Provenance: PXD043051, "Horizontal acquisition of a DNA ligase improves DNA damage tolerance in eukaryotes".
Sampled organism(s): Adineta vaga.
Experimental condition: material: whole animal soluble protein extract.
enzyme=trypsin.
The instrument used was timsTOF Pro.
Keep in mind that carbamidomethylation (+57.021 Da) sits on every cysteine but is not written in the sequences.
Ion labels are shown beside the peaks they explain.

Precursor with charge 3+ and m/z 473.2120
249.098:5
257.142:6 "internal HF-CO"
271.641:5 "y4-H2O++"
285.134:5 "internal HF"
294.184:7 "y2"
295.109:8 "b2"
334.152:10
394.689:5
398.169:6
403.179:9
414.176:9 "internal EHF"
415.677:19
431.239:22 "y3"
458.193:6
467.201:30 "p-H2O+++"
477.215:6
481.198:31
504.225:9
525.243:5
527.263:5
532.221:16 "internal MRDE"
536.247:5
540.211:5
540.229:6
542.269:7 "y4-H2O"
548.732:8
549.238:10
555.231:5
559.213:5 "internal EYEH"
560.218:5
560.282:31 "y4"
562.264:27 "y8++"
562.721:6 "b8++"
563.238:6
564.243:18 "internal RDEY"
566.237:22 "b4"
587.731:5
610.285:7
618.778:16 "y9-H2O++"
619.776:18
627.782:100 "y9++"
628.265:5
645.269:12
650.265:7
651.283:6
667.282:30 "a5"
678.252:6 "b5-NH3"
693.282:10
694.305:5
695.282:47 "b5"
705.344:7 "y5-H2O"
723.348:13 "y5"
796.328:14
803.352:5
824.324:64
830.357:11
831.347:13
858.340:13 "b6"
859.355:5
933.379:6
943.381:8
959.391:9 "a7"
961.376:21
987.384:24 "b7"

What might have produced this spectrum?
1. YMRDEYEHFK - 0.99

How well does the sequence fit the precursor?
The calculated m/z equals 473.2117; accordingly, the error equals +0.7 ppm.

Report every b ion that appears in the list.
b2, b4, b5, b6, b7 and b8.

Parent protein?
Hemerythrin-like domain-containing protein (EDS130_LOCUS4600, A0A813SHC9, Adineta ricciae), residues 21 to 30; number of other genes with the same peptide: 6.

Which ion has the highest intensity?
That peak, m/z 627.782, is y9++: the last 9 residues (MRDEYEHFK), charge 2+.